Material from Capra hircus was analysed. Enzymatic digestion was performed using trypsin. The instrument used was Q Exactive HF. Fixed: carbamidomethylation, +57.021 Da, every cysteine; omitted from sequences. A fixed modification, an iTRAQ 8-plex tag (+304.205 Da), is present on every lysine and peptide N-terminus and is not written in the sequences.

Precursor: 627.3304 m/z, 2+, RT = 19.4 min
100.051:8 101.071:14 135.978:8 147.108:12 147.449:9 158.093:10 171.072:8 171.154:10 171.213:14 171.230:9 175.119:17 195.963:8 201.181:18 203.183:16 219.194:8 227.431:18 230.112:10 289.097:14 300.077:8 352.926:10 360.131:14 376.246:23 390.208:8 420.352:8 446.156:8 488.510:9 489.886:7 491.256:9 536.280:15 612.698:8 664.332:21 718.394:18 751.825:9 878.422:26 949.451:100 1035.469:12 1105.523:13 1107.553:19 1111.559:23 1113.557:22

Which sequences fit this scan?
ACQVTQSR
Conf.: 98%
Competing matches: none

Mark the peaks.
imm Q 101.071; y1-17 158.093; y1 175.119; b1 376.246; y3 390.208; y4 491.256; b2 536.280; b3 664.332; y6 718.394; y7 878.422

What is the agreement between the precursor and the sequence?
From the calculated m/z, 627.3323, an error of -3.1 ppm follows.

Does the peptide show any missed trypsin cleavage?
None were missed.

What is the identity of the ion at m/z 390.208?
Identity of m/z 390.208: y3 - the last 3 residues (QSR), charge 1+.

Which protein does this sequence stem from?
Dr1-associated corepressor (A0A8C2S7T6), residues 53 to 60 (not unique: other genes encoding it, 1).